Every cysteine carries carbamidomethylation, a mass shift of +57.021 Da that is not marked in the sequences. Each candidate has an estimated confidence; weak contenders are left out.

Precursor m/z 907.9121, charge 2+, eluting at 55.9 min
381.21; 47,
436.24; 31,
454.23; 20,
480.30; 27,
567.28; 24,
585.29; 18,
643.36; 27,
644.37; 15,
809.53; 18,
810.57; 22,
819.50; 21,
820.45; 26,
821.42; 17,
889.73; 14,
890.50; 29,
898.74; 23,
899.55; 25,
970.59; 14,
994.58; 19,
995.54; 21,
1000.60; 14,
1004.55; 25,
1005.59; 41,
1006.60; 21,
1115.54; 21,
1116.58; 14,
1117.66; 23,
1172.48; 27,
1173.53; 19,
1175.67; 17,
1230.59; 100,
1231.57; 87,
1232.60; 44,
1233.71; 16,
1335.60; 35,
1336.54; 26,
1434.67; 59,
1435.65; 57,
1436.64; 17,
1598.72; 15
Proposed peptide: [Gln->pyro-Glu]-QLQTMDDDELYVYAK (prob. 0.99)
Molecular formula: C80H119N17O29S; Explained intensity: 59%; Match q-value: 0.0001; Observed mass: 1813.810 Da; Order taken from the database: Q1-T4, D8-L10, Y13-K15
Peak annotations: 1230.59 [y10], 1231.57 [y10 isotope], 1434.67 [b12], 1435.65 [b12 isotope], 381.21 [y3], 1335.60 [b11], 436.24 [b4-H2O], 480.30 [y4], 643.36 [y5], 1172.48 [b10], 1336.54 [b11 isotope], 567.28 [b5-H2O], 898.74 [precursor-H2O++], 1115.54 [y9], 454.23 [b4], 1173.53 [b10 isotope], 585.29 [b5], 1000.60 [y8], 1116.58 [y9 isotope]

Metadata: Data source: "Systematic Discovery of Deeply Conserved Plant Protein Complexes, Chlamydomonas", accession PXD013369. The biological source of the sample is Chlamydomonas reinhardtii. Recorded for this sample: run type: fraction series; material: whole cells; fraction: 50. Proteins were digested with trypsin. The method of fragmentation was CID. Expect fragment mass errors of up to 0.5 m/z.